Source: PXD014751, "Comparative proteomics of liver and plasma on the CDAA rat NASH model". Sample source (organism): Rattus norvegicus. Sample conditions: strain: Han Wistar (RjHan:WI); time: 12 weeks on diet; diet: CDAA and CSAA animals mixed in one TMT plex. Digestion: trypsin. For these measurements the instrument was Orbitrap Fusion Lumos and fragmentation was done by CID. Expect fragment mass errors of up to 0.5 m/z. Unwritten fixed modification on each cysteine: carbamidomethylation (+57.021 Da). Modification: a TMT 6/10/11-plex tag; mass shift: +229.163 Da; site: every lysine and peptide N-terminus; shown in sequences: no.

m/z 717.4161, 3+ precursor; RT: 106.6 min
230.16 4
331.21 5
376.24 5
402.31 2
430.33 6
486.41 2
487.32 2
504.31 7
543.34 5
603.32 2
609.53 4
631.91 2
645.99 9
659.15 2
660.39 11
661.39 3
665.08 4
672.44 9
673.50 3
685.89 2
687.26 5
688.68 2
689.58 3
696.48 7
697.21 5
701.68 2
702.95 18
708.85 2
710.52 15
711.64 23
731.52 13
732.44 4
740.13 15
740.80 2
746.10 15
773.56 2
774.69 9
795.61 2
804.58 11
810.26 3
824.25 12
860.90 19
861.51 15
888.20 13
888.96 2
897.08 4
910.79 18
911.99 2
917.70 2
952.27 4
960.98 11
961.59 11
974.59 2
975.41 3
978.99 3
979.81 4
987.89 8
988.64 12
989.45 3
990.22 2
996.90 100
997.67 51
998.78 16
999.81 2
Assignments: y1 +K = 376.24 | y2 +Q = 504.31 | y4 +GV = 660.39 | y5 +A = 731.52 | y7(2+) +KE = 609.53 | y8(2+) +C = 689.58 | y9(2+) +T = 740.13 | y10(2+) +E = 804.58 | y11(2+) +I = 860.90 | y12(2+) +V = 910.79 | b1 +T = 331.21 | b2 +V = 430.33 | b3 +I = 543.34 | b4 +E = 672.44 | b5 +T = 773.56 | b7(2+) +CK = 645.99 | b8(2+) +E = 710.52 | b9(2+) +A = 746.10 | b10(2+) +G = 774.69 | b11(2+) +V = 824.25 | b12(2+) +Q = 888.20 | y2-NH3 = 487.32 | prec-H2O(3+) = 711.64 | y4 iso1 = 661.39 | b4 iso1 = 673.50 | y5 iso1 = 732.44
Potential peptides:
- TVIETCKEAGVQK | 0.99
Modifications: only the fixed ones | Formula: C85[13C]12H167N20[15N]3O28S | Theoretical neutral mass: 2149.2385 Da | Mass error: -5.6 ppm | From protein: Sterol-4-alpha-carboxylate 3-dehydrogenase, decarboxylating (Nsdhl, Q5PPL3) | Protein positions: 116-128 | Neutral mass: 2149.226 Da | Order not fixed by the main ion series: none